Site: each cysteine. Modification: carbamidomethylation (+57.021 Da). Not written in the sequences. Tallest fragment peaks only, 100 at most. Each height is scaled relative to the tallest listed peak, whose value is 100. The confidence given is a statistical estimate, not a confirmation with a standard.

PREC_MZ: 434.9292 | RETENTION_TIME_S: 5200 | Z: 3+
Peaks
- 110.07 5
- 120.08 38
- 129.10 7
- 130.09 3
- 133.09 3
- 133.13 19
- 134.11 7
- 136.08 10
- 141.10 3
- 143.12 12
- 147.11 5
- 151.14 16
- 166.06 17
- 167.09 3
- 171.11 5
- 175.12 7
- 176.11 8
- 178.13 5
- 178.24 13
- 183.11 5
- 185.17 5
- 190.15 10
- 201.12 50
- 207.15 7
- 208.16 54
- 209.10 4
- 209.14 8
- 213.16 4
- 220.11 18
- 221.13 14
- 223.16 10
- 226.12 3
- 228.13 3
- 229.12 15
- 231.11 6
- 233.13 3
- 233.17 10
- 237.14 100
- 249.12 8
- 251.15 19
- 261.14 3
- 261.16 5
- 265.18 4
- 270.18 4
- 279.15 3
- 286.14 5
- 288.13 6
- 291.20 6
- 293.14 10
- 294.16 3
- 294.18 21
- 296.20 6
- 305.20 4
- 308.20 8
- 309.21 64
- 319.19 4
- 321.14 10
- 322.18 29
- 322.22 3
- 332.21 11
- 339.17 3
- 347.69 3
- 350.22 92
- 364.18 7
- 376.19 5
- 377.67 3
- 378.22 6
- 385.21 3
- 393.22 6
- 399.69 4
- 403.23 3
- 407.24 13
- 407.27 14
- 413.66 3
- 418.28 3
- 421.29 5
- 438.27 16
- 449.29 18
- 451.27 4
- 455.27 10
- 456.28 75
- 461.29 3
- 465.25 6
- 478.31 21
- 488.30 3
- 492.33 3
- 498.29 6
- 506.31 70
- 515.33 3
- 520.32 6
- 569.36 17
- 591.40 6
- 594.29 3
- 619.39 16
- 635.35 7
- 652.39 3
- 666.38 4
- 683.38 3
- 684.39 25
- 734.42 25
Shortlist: {"VHLVGIDIFTGK(+4)": "confident, 99%"}
Modified residues: a SILAC label on K12 | Molecular formula: C61H95[2H]4N15O16 | Precursor mass error: +1.0 ppm | Backbone bonds with an ion: 10 of 11 | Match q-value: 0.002 | Observed mass: 1301.766 Da
Explained peaks: 110.07 imm(H), 120.08 imm(F), 133.13 y1-H2O, 134.11 y1-NH3, 143.12 internal GI-CO, 151.14 y1, 171.11 internal GI, 185.17 internal LV-CO, 190.15 y2-H2O, 201.12 internal ID-CO, 208.16 y2, 209.14 a2, 213.16 internal LV, 221.13 internal FT-CO, 223.16 internal HL-CO, 229.12 internal ID, 231.11 internal FT-H2O, 233.17 internal IF-CO, 237.14 b2, 249.12 internal FT, 251.15 internal HL, 261.16 internal IF, 270.18 internal LVG, 286.14 internal GID, 291.20 y3-H2O, 309.21 y3, 322.22 a3, 332.21 b3-H2O, 350.22 b3, 376.19 internal DIF, 385.21 internal VGID, 407.24 internal HLVG, 421.29 a4, 438.27 y4-H2O, 449.29 b4, 456.28 y4, 478.31 a5, 488.30 b5-H2O, 506.31 b5, 569.36 y5, 591.40 a6, 619.39 b6, 666.38 y6-H2O, 684.39 y6, 734.42 b7

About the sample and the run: The sample originates from Homo sapiens. Digestion protease: trypsin. The instrument was Orbitrap Fusion Lumos, and the fragmentation method was HCD.